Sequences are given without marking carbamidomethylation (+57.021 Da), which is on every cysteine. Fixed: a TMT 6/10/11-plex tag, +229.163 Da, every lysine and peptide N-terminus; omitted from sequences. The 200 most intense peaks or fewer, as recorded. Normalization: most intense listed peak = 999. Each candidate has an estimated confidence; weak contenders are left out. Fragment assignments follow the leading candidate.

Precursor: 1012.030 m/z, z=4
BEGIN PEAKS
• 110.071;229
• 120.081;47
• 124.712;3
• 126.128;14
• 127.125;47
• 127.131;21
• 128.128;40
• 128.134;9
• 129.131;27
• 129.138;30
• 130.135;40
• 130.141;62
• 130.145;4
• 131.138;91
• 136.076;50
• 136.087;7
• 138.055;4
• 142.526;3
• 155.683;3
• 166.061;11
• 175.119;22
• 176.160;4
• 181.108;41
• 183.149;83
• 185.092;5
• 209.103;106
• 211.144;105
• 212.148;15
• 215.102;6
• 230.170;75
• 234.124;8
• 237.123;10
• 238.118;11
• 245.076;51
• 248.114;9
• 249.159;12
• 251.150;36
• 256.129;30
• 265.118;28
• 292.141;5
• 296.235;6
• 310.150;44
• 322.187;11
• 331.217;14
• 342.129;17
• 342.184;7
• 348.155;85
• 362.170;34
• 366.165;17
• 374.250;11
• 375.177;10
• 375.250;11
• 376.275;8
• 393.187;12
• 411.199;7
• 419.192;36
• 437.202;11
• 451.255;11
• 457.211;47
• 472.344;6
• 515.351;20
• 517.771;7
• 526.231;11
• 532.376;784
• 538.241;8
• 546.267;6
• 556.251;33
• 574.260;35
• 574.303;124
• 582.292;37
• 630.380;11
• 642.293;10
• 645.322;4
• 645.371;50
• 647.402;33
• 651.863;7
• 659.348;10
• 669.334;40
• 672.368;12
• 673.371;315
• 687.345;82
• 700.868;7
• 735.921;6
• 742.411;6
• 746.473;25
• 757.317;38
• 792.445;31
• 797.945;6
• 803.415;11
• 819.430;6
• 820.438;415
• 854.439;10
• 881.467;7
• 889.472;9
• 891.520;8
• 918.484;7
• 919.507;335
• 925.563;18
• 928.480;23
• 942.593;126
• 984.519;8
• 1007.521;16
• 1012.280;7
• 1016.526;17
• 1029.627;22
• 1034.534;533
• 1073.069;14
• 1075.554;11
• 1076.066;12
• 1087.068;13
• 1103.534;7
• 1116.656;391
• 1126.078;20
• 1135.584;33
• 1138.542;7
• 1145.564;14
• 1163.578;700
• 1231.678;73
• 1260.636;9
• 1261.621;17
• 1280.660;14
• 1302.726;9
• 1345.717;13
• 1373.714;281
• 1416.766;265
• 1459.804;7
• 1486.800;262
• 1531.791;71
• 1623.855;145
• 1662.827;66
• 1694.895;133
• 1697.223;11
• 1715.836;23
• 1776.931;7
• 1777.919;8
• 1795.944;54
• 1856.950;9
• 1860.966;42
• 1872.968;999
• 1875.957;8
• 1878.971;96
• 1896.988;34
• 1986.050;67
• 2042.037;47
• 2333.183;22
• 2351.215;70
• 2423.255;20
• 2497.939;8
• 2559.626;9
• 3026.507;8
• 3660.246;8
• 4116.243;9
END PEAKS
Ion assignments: y1 +R at 175.119 | y2 +K at 532.376 | y3 +D at 647.402 | y4 +V at 746.473 | y6 +PV at 942.593 | y7 +S at 1029.627 | y8 +S at 1116.656 | y9 +D at 1231.678 | y10 +A at 1302.726 | y10^2 at 651.863 | y11 +N at 1416.766 | y12 +D at 1531.791 | y13 +M at 1662.827 | y15 +PL at 1872.968 | y16 +I at 1986.050 | y19 +TTY at 2351.215 | b1 +T at 331.217 | b3 +EN at 574.303 | b4 +V at 673.371 | b5 +F at 820.438 | b6 +V at 919.507 | b7 +D at 1034.534 | b8 +E at 1163.578 | b9 +P at 1260.636 | b10 +L at 1373.714 | b11 +I at 1486.800 | b12 +H at 1623.855 | b13 +A at 1694.895 | b14 +T at 1795.944 | b15 +T at 1896.988 | b17^2 +YI at 1087.068 | y2-NH3 at 515.351 | y3-NH3 at 630.380 | y6-NH3 at 925.563 | y15-NH3^2 at 928.480 | y16-H2O^2 at 984.519 | y19-H2O at 2333.183 | b5-NH3 at 803.415 | b7-H2O at 1016.526 | b8-H2O at 1145.564 | b14-H2O^2 at 889.472 | b15-H2O at 1878.971 | b16-H2O at 2042.037 | a5 at 792.445 | a8 at 1135.584 | a10 at 1345.717 | parent-H2O^4 at 1007.521 | int(HA-CO) at 181.108 | int(PL-CO) at 183.149 | int(SP) at 185.092 | int(HA) at 209.103 | int(PL) at 211.144 | int(VD) at 215.102 | int(TY-CO) at 237.123 | int(DE) at 245.076 | int(IH) at 251.150 | int(TY) at 265.118 | int(HAT-H2O) at 292.141 | int(HAT) at 310.150 | int(IHA) at 322.187 | int(DEP) at 342.129 | int(PLM) at 342.184 | int(TTY-H2O) at 348.155 | int(FVD) at 362.170 | int(TTY) at 366.165 | int(HATT) at 411.199 | int(ATTY) at 437.202 | int(PLMD) at 457.211 | int(PLMDNA) at 642.293 | Imm-H at 110.071 | Imm-F at 120.081 | Imm-Y at 136.076 | tag ion at 230.170 | reporter at 126.128 | reporter at 127.125 | reporter at 127.131 | reporter at 128.128 | reporter at 128.134 | reporter at 129.131 | reporter at 129.138 | reporter at 130.135 | reporter at 130.141 | reporter at 130.145 | reporter at 131.138 | int(PL)+i at 212.148
Leading candidate: TENVFVDEPLIHATTYIPLMDNADSSPVVDKR [confident]
Elemental formula: C174[13C]8H288N42[15N]2O57S
Monoisotopic mass: 4044.0920 Da
Explained intensity: 90%
Cleavages seen: 28 of 31
Observed mass: 4044.091 Da

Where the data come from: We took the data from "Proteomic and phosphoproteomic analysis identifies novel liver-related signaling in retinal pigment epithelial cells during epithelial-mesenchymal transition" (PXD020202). Sample organism: Homo sapiens. Conditions of this sample: strain: hiPSC-derived retinal pigment epithelium (from IMR-90 fibroblast iPSCs); material: cells. Enzyme: trypsin. For these measurements the instrument was Q Exactive. Fragment m/z values are singly charged equivalents where a charge could be assigned, and as recorded otherwise.